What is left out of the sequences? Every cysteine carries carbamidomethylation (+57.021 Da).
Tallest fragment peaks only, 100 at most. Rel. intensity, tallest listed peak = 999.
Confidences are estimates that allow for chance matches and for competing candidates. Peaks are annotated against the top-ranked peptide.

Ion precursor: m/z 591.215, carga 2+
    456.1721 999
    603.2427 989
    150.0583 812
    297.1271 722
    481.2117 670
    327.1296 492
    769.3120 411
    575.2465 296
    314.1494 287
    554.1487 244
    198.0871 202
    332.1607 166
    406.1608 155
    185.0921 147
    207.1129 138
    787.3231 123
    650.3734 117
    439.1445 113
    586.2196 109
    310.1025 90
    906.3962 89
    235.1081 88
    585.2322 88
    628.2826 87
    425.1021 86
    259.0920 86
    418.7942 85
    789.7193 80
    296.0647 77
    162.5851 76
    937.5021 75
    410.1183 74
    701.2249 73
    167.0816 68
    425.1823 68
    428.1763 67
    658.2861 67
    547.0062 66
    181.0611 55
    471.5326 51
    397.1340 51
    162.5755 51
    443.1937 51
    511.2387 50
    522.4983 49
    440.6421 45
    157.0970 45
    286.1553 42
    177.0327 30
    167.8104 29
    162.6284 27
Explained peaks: 456.1721 -> b4-H3PO4, 603.2427 -> b5-H3PO4, 150.0583 -> y1, 297.1271 -> y2, 481.2117 -> y4, 327.1296 -> b3-H3PO4, 314.1494 -> int(FPS-H2O), 554.1487 -> b4, 198.0871 -> b2-H3PO4, 332.1607 -> int(FPS), 406.1608 -> int(EEF), 185.0921 -> int(PS), 207.1129 -> int(SF-CO), 787.3231 -> b7-H3PO4, 235.1081 -> int(SF), 628.2826 -> y5, 425.1021 -> b3, 259.0920 -> int(EE), 296.0647 -> b2, 701.2249 -> b5, 167.0816 -> int(PS-H2O), 157.0970 -> int(PS-CO)
Best hit: S[Phospho]QEEFPSFM
Conf.: 99%
Share of listed intensity explained: 73%
Backbone bonds with an ion: 6 of 8
Observed mass: 1180.415 Da
Residues the ladder does not order: S1-Q2, P6-S7

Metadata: The material is from Carassius carassius. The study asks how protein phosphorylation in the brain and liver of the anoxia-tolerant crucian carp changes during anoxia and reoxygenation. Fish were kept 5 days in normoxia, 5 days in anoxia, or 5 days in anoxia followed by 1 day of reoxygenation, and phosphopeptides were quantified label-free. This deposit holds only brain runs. Sample details: material: brain; extract: phosphopeptides (TiO2 enrichment). The peptides come from proteins digested with trypsin. Measurements were performed with Q Exactive as the instrument.